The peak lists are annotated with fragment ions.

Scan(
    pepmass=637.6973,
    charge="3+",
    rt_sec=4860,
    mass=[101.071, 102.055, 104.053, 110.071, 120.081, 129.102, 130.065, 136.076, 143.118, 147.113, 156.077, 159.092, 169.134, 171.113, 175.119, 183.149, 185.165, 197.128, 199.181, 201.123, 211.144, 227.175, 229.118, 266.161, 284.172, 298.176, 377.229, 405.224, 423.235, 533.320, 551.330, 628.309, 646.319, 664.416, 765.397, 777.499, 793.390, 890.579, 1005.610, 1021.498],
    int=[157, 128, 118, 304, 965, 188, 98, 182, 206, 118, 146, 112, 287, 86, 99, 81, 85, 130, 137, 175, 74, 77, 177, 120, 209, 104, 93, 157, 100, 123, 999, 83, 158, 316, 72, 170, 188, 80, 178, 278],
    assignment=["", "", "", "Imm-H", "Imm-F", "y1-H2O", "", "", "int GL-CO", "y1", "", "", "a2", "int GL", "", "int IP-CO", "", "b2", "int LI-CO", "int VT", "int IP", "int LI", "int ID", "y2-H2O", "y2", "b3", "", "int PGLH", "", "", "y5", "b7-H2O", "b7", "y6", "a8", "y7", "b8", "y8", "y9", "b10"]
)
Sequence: PVTSGFGFIDLIIPGLHK - almost certain
Modified residues: none; Theoretical neutral mass: 1910.0666 Da; Mass error: +1.8 ppm; Explained intensity: 81%; Backbone bonds with an ion: 11 of 17; Measured neutral mass: 1910.070 Da

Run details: The peptides result from digestion with trypsin. How were the ions fragmented? By HCD.